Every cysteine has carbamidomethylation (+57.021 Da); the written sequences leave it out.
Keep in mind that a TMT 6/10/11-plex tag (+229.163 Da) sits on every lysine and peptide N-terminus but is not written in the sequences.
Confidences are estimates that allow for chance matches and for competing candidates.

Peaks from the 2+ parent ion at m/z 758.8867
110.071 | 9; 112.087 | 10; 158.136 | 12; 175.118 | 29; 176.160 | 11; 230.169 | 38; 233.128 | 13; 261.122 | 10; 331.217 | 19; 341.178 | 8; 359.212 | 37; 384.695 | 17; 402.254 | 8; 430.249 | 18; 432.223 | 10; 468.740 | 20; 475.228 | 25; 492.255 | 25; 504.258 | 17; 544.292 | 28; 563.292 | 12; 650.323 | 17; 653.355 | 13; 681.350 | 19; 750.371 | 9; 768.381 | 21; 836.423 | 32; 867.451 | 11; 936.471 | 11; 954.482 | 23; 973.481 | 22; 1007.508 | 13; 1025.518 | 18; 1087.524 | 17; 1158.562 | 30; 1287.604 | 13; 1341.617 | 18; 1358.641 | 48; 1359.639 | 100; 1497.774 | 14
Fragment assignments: y1 +R 175.12, y4 +PYG 492.26, y5 +A 563.29, y6 +S 650.32, y8 +SV 836.42, y9 +H 973.48, y10 +N 1087.52, y11 +A 1158.56, b1 +E 359.21, b2 +A 430.25, b3 +N 544.29, b4 +H 681.35, b5 +S 768.38, b6 +V 867.45, b7 +S 954.48, b8 +A 1025.52, y4-17 475.23, b7-18 936.47, b7-18(2+) 468.74, b8-18 1007.51, b8-18(2+) 504.26, a1 331.22, a2 402.25, a4 653.36, precursor-17(2+) 750.37, int PY-28 233.13, int PY 261.12, immonium H 110.07, immonium R-17 112.09, intact tag 230.17
Best hit: EANHSVSAPYGR (near certain)
Modified residues: only the fixed ones; Calculated monoisotopic mass: 1515.7633 Da; Mass error: -2.9 ppm; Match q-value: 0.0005; Measured neutral mass: 1515.759 Da

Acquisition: The sample comes from Nematostella vectensis. The sample: material: decellularized mesoglea (extracellular matrix). The peptides come from proteins digested with trypsin. The experiment used Q Exactive as its mass spectrometer.